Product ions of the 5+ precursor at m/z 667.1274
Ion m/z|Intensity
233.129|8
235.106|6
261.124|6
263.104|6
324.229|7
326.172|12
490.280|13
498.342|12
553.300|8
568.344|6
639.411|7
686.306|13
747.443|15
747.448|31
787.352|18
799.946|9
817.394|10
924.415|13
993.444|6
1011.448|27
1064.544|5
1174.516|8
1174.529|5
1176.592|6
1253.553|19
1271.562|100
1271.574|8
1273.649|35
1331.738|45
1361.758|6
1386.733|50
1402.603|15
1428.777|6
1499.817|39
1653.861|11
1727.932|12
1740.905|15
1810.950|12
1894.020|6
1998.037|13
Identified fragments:
y6 686.306
y7 +T 787.352
y8 +H 924.415
y9 +S 1011.448
y10 +Y 1174.516
y11 +P 1271.562
y12 +M 1402.603
b3 +LPL 324.229
b12 1273.649
b13 +L 1386.733
b14 +L 1499.817
b15^2 +V 799.946
b16 +E 1727.932
y9-H2O 993.444
y11-H2O 1253.553
int(PY-CO) 233.129
int(PY) 261.124
int(LPD) 326.172
Proposed sequence: LPLPDLTAGEHELLVETTMPYSHTGEGMHR
ID confidence: 90%
Modified residues: none
Molecular formula: C145H227N39O47S2
Calculated mass: 3330.6013 Da
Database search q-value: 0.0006
Protein match: Aminopeptidase N (pepN7, A0ABY3Z8H7)
Protein positions: 79-108
Protein's organism: Streptomyces rimosus
Measured neutral mass: 3330.601 Da

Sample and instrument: Sample from Streptomyces rimosus subsp. rimosus. The sample: material: cells. Proteins were cut into peptides with trypsin. Tandem mass spectra were obtained on Q Exactive HF. Charge deconvolution was applied to those fragments whose charge was readable.